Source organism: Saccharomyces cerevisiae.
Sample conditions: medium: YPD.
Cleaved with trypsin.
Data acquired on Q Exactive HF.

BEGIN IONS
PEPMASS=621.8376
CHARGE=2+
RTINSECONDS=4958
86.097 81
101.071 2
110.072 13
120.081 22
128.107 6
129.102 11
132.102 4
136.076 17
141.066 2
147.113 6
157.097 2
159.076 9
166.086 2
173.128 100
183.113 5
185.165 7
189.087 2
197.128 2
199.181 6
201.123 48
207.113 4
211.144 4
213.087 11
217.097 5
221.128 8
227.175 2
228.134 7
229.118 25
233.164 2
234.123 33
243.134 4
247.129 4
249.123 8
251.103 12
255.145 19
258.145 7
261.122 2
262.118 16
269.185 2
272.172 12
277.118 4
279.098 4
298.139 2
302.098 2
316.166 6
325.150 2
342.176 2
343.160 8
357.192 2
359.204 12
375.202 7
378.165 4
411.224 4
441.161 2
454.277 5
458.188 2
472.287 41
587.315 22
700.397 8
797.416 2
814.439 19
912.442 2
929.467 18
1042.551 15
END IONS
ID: SILDNLDLSPR (confidence 99%)
PTMs: none
Formula: C53H91N15O19
Monoisotopic mass: 1241.6616 Da
Precursor mass error: -0.7 ppm
Matched intensity: 64%
Protein match: [NU+] prion formation protein 1 (NEW1, Q08972)
Taxon: Saccharomyces cerevisiae
Peptide ends: one end was not made by the enzyme
Residues whose order the peaks leave open: S1-I2, P10-R11
Identified fragments:
* 272.172 = y_2 +PR
* 359.204 = y_3 +S
* 472.287 = y_4 +L
* 587.315 = y_5 +D
* 700.397 = y_6 +L
* 814.439 = y_7 +N
* 929.467 = y_8 +D
* 1042.551 = y_9 +L
* 201.123 = b_2 +SI
* 255.145 = y_2-NH3
* 342.176 = y_3-NH3
* 454.277 = y_4-H2O
* 797.416 = y_7-NH3
* 912.442 = y_8-NH3
* 183.113 = b_2-H2O
* 411.224 = b_4-H2O
* 173.128 = a_2
* 199.181 = internal IL-CO
* 227.175 = internal IL
* 228.134 = internal NL
* 229.118 = internal LD
* 343.160 = internal LDN
* 458.188 = internal DNLD
* 86.097 = Imm-L/I